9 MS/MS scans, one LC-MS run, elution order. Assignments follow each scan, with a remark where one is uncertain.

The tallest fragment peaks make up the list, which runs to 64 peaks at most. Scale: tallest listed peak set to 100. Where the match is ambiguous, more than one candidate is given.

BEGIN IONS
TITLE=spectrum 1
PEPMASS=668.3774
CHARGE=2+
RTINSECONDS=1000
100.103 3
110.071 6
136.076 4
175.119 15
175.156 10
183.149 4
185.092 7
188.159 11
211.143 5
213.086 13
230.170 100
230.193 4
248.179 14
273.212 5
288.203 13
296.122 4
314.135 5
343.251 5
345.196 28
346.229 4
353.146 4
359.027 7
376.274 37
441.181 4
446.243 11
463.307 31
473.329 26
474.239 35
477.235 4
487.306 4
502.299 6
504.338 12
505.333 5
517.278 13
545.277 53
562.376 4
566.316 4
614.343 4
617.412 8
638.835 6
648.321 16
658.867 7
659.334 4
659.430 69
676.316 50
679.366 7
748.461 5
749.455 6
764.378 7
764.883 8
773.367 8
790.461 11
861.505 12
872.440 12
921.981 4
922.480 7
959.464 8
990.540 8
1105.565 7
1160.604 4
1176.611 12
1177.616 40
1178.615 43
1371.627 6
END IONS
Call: (tmt)-DEAMPVSK(tmt) as its M+1 isotope (99%)
Modifications: a TMT 6/10/11-plex tag on the N-terminus and a TMT 6/10/11-plex tag on K8
Intensity explained: 57%
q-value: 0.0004
Assigned peaks: [(230.170, "intact tag"), (345.196, "b1"), (376.274, "y1"), (446.243, "a2"), (463.307, "y2"), (474.239, "b2"), (517.278, "a3"), (545.277, "b3"), (562.376, "y3"), (648.321, "a4"), (658.867, "prec-H2O++"), (659.430, "y4"), (676.316, "b4"), (773.367, "b5"), (790.461, "y5"), (861.505, "y6"), (872.440, "b6"), (959.464, "b7"), (990.540, "y7")]

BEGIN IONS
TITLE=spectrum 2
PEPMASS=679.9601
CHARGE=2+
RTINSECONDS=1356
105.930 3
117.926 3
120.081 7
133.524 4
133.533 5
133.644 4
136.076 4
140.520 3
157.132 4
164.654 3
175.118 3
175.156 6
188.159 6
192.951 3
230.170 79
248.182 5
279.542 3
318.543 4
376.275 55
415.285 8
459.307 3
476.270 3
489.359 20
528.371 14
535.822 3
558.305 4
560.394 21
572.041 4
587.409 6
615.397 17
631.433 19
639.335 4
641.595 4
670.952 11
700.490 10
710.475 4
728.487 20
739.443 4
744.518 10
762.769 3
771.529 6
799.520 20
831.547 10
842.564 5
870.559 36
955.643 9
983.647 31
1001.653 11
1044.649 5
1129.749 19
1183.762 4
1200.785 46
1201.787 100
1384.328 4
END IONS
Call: K(tmt)GLSLAALK(tmt) (65%) / (tmt)-KGLSLAALK(tmt) (35%)
Localization is not certain.
Assigned peaks under the best match: [(230.170, "intact tag"), (376.275, "y1"), (415.285, "b2"), (489.359, "y2"), (528.371, "b3"), (560.394, "y3"), (587.409, "a4"), (615.397, "b4"), (631.433, "y4"), (670.952, "prec-H2O++"), (700.490, "a5"), (710.475, "b5-H2O"), (728.487, "b5"), (744.518, "y5"), (771.529, "a6"), (799.520, "b6"), (831.547, "y6"), (842.564, "a7"), (870.559, "b7"), (955.643, "a8"), (983.647, "b8"), (1001.653, "y8")]

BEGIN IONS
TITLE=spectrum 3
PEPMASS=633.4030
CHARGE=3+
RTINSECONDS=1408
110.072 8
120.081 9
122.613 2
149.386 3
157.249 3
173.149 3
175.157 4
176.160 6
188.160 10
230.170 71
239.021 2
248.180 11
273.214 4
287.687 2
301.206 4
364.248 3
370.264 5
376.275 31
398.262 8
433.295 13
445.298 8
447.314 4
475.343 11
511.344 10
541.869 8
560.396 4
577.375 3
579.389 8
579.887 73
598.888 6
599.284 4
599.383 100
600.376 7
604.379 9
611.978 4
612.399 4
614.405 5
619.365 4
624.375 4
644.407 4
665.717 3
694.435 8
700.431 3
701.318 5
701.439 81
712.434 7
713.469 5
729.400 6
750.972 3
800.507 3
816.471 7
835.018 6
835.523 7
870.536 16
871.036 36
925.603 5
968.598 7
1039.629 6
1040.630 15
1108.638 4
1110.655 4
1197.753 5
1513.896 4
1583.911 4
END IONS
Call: (tmt)-PAITLK(tmt)DPEVK(tmt) (99%)
Modifications: a TMT 6/10/11-plex tag on the N-terminus, a TMT 6/10/11-plex tag on K6 and a TMT 6/10/11-plex tag on K11
Intensity explained: 50%
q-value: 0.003
Assigned peaks: [(230.170, "intact tag"), (370.264, "a2"), (376.275, "y1"), (398.262, "b2"), (475.343, "y2"), (511.344, "b3"), (541.869, "b6++"), (599.383, "b7++"), (604.379, "y3"), (612.399, "b4"), (694.435, "y8++"), (701.439, "y4"), (712.434, "b9++"), (750.972, "y9++"), (816.471, "y5"), (1197.753, "b7")]

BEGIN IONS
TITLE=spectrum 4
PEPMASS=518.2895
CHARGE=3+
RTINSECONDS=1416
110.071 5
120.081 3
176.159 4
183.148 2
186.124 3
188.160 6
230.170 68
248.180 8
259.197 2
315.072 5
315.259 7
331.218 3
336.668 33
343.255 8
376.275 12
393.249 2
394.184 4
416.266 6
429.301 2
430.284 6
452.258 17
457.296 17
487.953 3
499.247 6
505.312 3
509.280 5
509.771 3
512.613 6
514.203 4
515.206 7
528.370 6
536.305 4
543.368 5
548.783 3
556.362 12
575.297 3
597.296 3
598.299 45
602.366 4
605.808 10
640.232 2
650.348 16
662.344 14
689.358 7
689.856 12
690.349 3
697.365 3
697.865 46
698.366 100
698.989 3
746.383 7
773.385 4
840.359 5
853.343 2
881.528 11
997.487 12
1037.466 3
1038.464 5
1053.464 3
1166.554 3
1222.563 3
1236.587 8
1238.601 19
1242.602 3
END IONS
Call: (tmt)-LNVPLDNC(cam)K(tmt) with a sodium ion in place of a proton (+21.982 Da) (unlocalised) (90%)
Assigned peaks: [(230.170, "intact tag"), (315.259, "a1"), (343.255, "b1"), (376.275, "y1"), (394.184, "y4++"), (429.301, "a2"), (457.296, "b2"), (499.247, "y6++"), (512.613, "prec-NH3+++"), (528.370, "a3"), (536.305, "y2"), (548.783, "y7++"), (556.362, "b3"), (597.296, "y8-NH3++"), (605.808, "y8++"), (650.348, "y3"), (997.487, "y6")]

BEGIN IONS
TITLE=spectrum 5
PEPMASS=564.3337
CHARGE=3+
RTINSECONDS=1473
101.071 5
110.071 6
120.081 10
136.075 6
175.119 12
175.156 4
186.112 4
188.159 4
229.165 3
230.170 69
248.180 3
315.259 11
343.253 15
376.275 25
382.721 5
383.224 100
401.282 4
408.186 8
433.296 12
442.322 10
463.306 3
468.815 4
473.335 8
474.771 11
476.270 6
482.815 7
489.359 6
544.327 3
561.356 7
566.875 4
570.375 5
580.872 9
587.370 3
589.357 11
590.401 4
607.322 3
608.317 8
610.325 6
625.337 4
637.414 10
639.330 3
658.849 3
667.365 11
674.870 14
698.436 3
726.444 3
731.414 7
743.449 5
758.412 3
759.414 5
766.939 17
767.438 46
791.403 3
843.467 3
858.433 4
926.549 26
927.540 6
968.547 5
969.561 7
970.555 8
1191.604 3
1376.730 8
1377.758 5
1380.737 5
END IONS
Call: no peptide assigned

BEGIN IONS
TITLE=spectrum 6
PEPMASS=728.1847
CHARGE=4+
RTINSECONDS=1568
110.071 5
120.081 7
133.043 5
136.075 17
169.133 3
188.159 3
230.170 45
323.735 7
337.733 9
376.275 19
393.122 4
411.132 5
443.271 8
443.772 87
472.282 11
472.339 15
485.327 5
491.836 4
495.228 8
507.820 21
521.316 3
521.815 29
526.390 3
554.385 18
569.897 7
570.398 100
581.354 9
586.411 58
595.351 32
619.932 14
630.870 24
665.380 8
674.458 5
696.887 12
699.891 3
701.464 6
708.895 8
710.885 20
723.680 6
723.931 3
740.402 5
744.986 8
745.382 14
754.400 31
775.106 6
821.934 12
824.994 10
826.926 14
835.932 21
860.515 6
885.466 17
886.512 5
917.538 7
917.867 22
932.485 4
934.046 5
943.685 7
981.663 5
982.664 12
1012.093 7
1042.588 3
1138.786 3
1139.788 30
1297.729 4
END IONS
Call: (tmt)-SK(tmt)PDGVFAC(cam)SYVPVK(tmt)PIK(tmt) as its M+1 isotope (99%)
Modifications: a TMT 6/10/11-plex tag on the N-terminus, a TMT 6/10/11-plex tag on K2, carbamidomethylation on C9, a TMT 6/10/11-plex tag on K15 and a TMT 6/10/11-plex tag on K18
Intensity explained: 76%
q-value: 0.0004
Assigned peaks: [(120.081, "imm(F)"), (133.043, "imm(C(cam))"), (136.075, "imm(Y)"), (230.170, "intact tag"), (337.733, "b2++"), (376.275, "y1"), (393.122, "internal C(cam)SY-H2O"), (411.132, "internal C(cam)SY"), (443.772, "b4++"), (472.282, "b5++"), (472.339, "y4++"), (521.815, "b6++"), (554.385, "internal PVK(tmt)"), (570.398, "y6++"), (586.411, "y3"), (595.351, "b7++"), (619.932, "y7++"), (630.870, "b8++"), (674.458, "b2"), (701.464, "y8++"), (710.885, "b9++"), (723.680, "prec-NH3++++"), (723.931, "prec-NH3++++ 13C"), (744.986, "y9++"), (754.400, "b10++"), (775.106, "b15+++"), (824.994, "y10++"), (826.926, "b11-H2O++"), (835.932, "b11++"), (860.515, "y11++"), (885.466, "b12++"), (934.046, "y12++"), (1012.093, "y14++"), (1139.788, "y6")]

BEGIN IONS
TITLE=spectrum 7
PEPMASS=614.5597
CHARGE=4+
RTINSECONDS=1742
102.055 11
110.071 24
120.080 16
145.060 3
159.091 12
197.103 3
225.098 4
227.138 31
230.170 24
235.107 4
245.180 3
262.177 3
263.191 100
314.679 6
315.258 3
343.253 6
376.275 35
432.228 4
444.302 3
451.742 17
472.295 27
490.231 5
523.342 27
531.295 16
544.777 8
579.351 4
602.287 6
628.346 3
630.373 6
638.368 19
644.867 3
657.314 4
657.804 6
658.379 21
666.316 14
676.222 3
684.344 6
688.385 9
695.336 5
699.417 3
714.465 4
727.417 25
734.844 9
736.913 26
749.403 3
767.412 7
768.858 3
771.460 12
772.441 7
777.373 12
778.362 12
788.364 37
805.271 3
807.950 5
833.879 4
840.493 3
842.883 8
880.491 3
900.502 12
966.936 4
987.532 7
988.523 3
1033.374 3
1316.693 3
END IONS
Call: (tmt)-IEWLESHQDADIEDFK(tmt) plus a sodium ion in place of a proton (+21.982 Da), site not determined (90%)
Assigned peaks: [(102.055, "imm(E)"), (110.071, "imm(H)"), (120.080, "imm(F)"), (159.091, "imm(W)"), (197.103, "internal SH-CO"), (225.098, "internal SH"), (230.170, "intact tag"), (262.177, "y2++"), (315.258, "a1"), (343.253, "b1"), (376.275, "y1"), (444.302, "a2"), (472.295, "b2"), (490.231, "y10+++"), (523.342, "y2"), (544.777, "y7++"), (602.287, "y8++"), (630.373, "a3"), (638.368, "y3"), (657.314, "y9-H2O++"), (657.804, "y9-NH3++"), (658.379, "b3"), (666.316, "y9++"), (684.344, "b9++"), (734.844, "y10++"), (749.403, "y4-H2O"), (767.412, "y4"), (771.460, "b4"), (778.362, "y11++"), (788.364, "b11++"), (833.879, "y12-H2O++"), (842.883, "y12++"), (880.491, "y5"), (900.502, "b5"), (966.936, "b14++"), (987.532, "b6")]

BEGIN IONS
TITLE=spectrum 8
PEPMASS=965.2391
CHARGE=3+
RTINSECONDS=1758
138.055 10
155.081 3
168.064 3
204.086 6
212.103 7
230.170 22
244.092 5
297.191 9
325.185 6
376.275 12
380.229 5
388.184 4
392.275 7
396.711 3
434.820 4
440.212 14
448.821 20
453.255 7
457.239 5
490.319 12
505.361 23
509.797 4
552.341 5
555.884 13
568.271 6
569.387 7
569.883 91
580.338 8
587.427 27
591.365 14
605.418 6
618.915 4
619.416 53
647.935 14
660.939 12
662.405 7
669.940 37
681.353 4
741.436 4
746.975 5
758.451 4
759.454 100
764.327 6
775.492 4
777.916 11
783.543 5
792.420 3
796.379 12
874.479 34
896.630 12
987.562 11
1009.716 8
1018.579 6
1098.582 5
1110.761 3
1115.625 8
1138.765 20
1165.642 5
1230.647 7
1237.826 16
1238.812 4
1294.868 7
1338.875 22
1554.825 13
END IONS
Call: (tmt)-K(tmt)PVILEVTPGGIDQIDPATNK(tmt) as its M+1 isotope (99%)
Modifications: a TMT 6/10/11-plex tag on the N-terminus, a TMT 6/10/11-plex tag on K1 and a TMT 6/10/11-plex tag on K21
Intensity explained: 80%
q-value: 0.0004
Assigned peaks: [(155.081, "internal PG"), (212.103, "internal PGG"), (230.170, "intact tag"), (244.092, "internal DQ"), (325.185, "internal PGGI"), (376.275, "y1"), (380.229, "y5++"), (392.275, "b3++"), (440.212, "internal PGGID"), (448.821, "b4++"), (490.319, "y2"), (505.361, "b5++"), (552.341, "internal PVILE"), (568.271, "internal PGGIDQ"), (569.883, "b6++"), (587.427, "b1"), (591.365, "y3"), (619.416, "b7++"), (660.939, "b8-H2O++"), (662.405, "y4"), (669.940, "b8++"), (741.436, "y5-H2O"), (746.975, "b10++"), (759.454, "y5"), (775.492, "b11++"), (777.916, "y13++"), (783.543, "b3"), (874.479, "y6"), (896.630, "b4"), (987.562, "y7"), (1009.716, "b5"), (1110.761, "a6"), (1115.625, "y8"), (1138.765, "b6"), (1230.647, "y9"), (1237.826, "b7"), (1338.875, "b8"), (1554.825, "y13")]

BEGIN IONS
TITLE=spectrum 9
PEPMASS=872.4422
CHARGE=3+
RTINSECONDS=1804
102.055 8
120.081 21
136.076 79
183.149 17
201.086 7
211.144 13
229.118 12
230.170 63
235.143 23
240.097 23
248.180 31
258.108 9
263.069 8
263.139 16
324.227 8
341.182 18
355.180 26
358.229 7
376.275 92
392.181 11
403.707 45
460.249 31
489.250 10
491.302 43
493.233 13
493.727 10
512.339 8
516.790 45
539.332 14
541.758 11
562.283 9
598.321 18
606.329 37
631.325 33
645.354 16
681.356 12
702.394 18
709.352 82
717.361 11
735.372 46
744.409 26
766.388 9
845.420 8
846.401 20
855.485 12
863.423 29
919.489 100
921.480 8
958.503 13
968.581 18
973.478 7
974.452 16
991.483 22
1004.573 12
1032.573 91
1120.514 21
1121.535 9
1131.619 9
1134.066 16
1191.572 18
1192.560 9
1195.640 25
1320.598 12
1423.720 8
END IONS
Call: (tmt)-QM(ox)GFPLIYVEAEQQEDDK(tmt) as its M+1 isotope (99%)
Modifications: a TMT 6/10/11-plex tag on the N-terminus, oxidation on M2 and a TMT 6/10/11-plex tag on K18
Intensity explained: 70%
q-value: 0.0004
Assigned peaks: [(102.055, "imm(E)"), (120.081, "imm(F)"), (136.076, "imm(Y)"), (183.149, "internal PL-CO"), (201.086, "internal EA"), (211.144, "internal PL"), (229.118, "internal VE"), (230.170, "intact tag"), (235.143, "internal YV-CO"), (240.097, "internal EQ-H2O"), (258.108, "internal EQ"), (263.139, "internal YV"), (324.227, "internal PLI"), (358.229, "b1"), (376.275, "y1"), (392.181, "internal YVE"), (491.302, "y2"), (562.283, "b3"), (606.329, "y3"), (645.354, "b4-CH4SO"), (681.356, "a4"), (709.352, "b4"), (717.361, "y4-H2O"), (735.372, "y4"), (845.420, "y5-H2O"), (846.401, "y5-NH3"), (863.423, "y5"), (919.489, "b6"), (968.581, "b7-CH4SO"), (973.478, "y6-H2O"), (974.452, "y6-NH3"), (991.483, "y6"), (1004.573, "a7"), (1032.573, "b7"), (1120.514, "y7"), (1191.572, "y8"), (1195.640, "b8"), (1320.598, "y9")]

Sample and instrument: The biological material was derived from Gallus gallus. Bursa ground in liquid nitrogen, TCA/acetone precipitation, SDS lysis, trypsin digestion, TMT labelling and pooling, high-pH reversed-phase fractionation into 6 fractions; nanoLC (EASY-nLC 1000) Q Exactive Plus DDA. Sample details: strain: specific-pathogen-free chicken; material: bursa of Fabricius; fraction: 5. Protein cleavage by trypsin. Measured on Q Exactive Plus (HCD).